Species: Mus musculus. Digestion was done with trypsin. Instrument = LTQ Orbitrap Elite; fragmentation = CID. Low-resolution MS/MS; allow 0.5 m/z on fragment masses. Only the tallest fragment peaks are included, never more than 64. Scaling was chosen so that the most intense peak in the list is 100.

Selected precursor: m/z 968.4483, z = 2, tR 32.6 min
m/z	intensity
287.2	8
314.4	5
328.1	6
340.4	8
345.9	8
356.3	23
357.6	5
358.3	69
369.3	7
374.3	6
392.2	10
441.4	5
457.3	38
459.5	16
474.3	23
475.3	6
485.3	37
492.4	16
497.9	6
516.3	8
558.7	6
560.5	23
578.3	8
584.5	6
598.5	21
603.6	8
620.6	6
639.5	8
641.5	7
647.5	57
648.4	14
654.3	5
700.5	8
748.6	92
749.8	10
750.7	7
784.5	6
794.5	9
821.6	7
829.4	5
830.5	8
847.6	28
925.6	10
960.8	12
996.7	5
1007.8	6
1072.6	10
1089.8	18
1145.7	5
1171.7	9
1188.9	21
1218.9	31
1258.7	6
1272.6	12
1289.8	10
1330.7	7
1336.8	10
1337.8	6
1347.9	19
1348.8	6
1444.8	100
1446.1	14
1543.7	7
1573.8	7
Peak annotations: {"y3 +PNK": 358.3, "y4 +T": 459.5, "y5 +T": 560.5, "y6 +S": 647.5, "y7 +T": 748.6, "y9 +LV": 960.8, "y10 +E": 1089.8, "y11 +E": 1218.9, "y12 +E": 1347.9, "y13 +P": 1444.8, "y14 +E": 1573.8, "b4": 492.4, "b10": 1188.9, "b11 +T": 1289.8, "y3-H2O": 340.4, "y4-H2O": 441.4, "y12-NH3": 1330.7, "b4-H2O": 474.3, "b6-H2O": 700.5, "b7-H2O": 829.4, "b7-NH3": 830.5, "b9-NH3": 1072.6, "b10-NH3": 1171.7, "b7 or y8": 847.6, "y6 iso1": 648.4, "y7 iso1": 749.8}
Likeliest peptide: QM(ox)SEPEEELVTSTTPNK 0.99
Molecular formula: C79H130N20O34S; Monoisotopic mass: 1934.8779 Da; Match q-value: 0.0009; Measured neutral mass: 1934.882 Da; Order not shown by the fragments: Q1-S3, L9-V10, P15-K17